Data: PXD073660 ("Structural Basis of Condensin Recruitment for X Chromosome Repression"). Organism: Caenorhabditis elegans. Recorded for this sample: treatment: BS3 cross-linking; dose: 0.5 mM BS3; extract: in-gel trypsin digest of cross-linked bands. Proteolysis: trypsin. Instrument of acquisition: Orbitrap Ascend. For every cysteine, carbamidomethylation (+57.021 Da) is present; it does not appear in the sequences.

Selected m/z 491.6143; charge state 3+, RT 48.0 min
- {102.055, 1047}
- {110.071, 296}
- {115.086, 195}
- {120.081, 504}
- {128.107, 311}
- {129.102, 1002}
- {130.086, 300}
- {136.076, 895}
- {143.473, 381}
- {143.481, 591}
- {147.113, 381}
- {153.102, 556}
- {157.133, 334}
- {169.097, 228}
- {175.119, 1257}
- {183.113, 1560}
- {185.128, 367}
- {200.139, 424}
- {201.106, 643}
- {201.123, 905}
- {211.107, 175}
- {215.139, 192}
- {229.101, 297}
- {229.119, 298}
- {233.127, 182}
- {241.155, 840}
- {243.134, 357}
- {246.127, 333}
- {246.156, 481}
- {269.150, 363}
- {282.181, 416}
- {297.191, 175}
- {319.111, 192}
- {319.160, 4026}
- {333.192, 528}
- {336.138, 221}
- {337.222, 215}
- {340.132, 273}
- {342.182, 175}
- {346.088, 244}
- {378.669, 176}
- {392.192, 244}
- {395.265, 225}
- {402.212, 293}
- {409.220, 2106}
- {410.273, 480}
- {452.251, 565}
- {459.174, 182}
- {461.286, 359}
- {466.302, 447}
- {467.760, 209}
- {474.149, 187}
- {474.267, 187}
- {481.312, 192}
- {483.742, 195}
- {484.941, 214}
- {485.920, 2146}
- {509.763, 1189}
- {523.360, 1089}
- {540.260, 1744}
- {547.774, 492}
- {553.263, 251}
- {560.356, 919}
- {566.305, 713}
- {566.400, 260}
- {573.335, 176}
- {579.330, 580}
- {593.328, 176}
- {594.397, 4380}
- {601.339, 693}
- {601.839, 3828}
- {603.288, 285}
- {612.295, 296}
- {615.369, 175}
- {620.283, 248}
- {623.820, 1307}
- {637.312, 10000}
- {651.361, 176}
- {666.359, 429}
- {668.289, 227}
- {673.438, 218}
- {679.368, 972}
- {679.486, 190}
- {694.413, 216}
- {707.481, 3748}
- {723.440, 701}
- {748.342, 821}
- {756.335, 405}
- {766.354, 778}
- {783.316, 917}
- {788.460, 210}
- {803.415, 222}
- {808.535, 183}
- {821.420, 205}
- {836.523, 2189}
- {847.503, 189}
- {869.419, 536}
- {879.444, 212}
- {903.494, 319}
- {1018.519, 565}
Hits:
- KPALIALEPMYAR (very high)
Modifications: none | Elemental formula: C68H113N17O17S | Precursor error: -0.7 ppm | Explained intensity: 54% | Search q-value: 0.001 | Protein match: Mitotic chromosome and X-chromosome-associated protein mix-1 (mix-1, Q09591) | Position in protein: 687-699 | Cleavage: one end was not made by the enzyme | Stretches of unproven order: K1-A3
Ions assigned:
637.312 y5+
594.397 b6+
319.160 y5++
707.481 b7+
836.523 b8+
409.220 y3+
540.260 y4+
175.119 y1+
523.360 b5+
102.055 imm E
136.076 imm Y
748.342 y6-H2O+
766.354 y6+
201.106 int PM-CO
246.156 y2+
410.273 b4+
466.302 int PALIA
282.181 int PAL
185.128 int AL
243.134 int LE
157.133 int AL-CO
229.101 int PM
566.400 a6+
620.283 y5-NH3+
392.192 y3-NH3+
169.097 int PA
395.265 int PALI
879.444 y7+
215.139 int LE-CO
679.486 a7+
297.191 b3+